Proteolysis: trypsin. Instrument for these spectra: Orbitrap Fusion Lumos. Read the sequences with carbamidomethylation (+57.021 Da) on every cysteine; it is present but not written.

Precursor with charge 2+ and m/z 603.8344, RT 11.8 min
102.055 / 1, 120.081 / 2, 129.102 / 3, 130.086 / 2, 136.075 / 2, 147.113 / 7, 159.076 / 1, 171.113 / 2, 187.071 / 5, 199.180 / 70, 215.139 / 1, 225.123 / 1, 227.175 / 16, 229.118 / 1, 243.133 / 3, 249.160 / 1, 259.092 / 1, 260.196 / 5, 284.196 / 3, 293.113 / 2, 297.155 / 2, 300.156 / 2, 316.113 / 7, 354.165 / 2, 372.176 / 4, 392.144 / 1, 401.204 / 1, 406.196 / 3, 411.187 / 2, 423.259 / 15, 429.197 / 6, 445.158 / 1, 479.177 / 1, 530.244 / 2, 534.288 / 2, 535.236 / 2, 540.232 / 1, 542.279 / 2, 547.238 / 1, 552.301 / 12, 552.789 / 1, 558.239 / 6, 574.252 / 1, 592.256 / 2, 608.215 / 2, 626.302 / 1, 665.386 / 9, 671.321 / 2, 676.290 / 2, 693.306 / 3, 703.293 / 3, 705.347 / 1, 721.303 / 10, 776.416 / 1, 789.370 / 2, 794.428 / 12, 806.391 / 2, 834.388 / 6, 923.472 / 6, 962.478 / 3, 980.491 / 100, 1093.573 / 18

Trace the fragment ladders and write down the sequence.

Since the precursor at m/z 603.8344 has charge 2+, its neutral mass is 1205.654 Da.

Starting from water plus a proton (19.018), the y series reads from the C-terminus:
y1 147.113: +128.095 = K
y2 260.196: +113.083 = L/I
y3 423.259: +163.063 = Y
y4 552.301: +129.042 = E
y5 665.386: +113.085 = L/I
y6 794.428: +129.042 = E
y7 923.472: +129.044 = E
y8 980.491: +57.019 = G
y9 1093.573: +113.082 = L/I
From the end of the y ladder to the whole peptide (MH+): 113.09 = L/I

Starting from a proton (1.007), the b series reads from the N-terminus:
b2 227.175: +226.168 = perhaps L/I + L/I
b3 284.196: +57.021 = G
b5 542.279: +258.083 = perhaps E + E

Sequence matched: LLGEEIEYLK (theoretical mass 1205.654 Da). Caveat: nothing in these steps tells L from I.

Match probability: 99%
Assignments: Imm-E at 102.06; y1-H2O at 129.10; y1-NH3 at 130.09; Imm-Y at 136.08; y1 at 147.11; int. GE-CO at 159.08; int. LG at 171.11; int. GE at 187.07; a2 at 199.18; int. EI-CO at 215.14; int. EI-H2O at 225.12; b2 at 227.18; int. EI at 243.13; int. EE at 259.09; y2 at 260.20; b3 at 284.20; int. EY at 293.11; int. LGE at 300.16; int. GEE at 316.11; int. EEI-H2O at 354.17; int. EEI at 372.18; int. IEY at 406.20; y3 at 423.26; int. LGEE at 429.20; y4-H2O at 534.29; int. EIEY at 535.24; b5 at 542.28; y4 at 552.30; y5 at 665.39; y6-H2O at 776.42; y6 at 794.43; y7 at 923.47; y8-H2O at 962.48; y8 at 980.49; y9 at 1093.57